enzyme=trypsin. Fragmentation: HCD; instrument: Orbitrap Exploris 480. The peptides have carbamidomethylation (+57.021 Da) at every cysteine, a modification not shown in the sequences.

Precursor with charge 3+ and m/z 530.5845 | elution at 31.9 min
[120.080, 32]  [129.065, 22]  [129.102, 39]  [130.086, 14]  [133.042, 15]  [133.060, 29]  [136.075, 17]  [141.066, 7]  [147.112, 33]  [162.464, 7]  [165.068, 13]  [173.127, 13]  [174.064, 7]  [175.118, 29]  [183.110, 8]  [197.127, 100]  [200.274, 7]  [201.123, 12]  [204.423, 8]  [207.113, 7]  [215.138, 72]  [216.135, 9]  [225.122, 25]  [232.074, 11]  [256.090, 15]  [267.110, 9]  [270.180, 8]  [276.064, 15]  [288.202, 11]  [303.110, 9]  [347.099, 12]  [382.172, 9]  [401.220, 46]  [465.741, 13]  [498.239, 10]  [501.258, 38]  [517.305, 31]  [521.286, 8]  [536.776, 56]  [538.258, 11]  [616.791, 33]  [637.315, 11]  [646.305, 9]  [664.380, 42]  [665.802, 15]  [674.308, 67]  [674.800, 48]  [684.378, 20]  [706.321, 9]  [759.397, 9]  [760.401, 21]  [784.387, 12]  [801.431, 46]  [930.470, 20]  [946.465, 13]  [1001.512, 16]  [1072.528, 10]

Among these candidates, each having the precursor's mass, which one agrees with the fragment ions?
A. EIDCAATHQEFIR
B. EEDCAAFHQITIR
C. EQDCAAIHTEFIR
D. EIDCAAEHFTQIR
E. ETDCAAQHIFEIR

Answer: D
Counting the matched b and y ions gives 9 for A, 2 for B, 2 for C, 13 for D and 2 for E.

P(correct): 0.99
Fragment annotation:
ion	m/z
a2	215.138
y11²⁺	674.308
y9²⁺	536.776
y6²⁺	401.220
y6	801.431
y5	664.380
y8²⁺	501.258
y10²⁺	616.791
imm. F	120.080
y4	517.305
y1	175.118
b2-H2O	225.122
y7	930.470
y8	1001.512
imm. C(cam)	133.042
int(DC)	276.064
y7²⁺	465.741
int(DCA)	347.099
y2	288.202
int(CA)	232.074
int(EH)	267.110
int(CAA)	303.110